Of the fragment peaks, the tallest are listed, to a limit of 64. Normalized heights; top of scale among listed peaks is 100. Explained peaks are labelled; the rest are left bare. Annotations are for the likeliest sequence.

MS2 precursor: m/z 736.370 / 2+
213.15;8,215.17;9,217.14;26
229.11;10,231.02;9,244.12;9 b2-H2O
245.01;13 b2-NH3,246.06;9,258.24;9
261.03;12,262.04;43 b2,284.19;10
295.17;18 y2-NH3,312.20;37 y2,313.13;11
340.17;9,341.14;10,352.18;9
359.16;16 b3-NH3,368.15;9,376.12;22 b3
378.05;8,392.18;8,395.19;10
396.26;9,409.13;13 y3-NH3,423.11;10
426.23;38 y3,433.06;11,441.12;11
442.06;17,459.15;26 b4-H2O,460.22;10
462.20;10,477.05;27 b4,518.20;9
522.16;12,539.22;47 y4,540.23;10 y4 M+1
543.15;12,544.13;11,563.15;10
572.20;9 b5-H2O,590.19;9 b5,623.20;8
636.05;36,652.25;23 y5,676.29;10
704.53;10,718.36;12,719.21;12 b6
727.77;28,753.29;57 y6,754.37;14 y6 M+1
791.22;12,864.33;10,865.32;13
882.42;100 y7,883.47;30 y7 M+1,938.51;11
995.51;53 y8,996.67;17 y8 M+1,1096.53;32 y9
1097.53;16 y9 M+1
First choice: M(ox)NNTIETILNHR, confident, 99%
Mods: oxidation on M1 | Elemental formula: C60H102N20O21S | Share of listed intensity explained: 60% | Cleavages seen: 9 of 11 | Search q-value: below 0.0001 | Residues whose order the peaks leave open: M1-N2, H11-R12

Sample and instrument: The sample was sourced from Bacillus subtilis subsp. subtilis NCIB 3610 = ATCC 6051 = DSM 10. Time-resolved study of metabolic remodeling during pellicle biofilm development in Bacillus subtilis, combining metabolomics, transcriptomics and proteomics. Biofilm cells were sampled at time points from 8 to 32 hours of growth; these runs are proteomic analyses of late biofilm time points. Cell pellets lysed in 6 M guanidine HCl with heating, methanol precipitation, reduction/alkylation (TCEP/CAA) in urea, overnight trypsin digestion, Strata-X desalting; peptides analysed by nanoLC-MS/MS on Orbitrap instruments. Sample conditions: strain: NCIB 3610; material: pellicle biofilm cells; time: 28 h. For digestion, trypsin was used. Fragmented by HCD. Expect fragment mass errors of up to 0.5 m/z.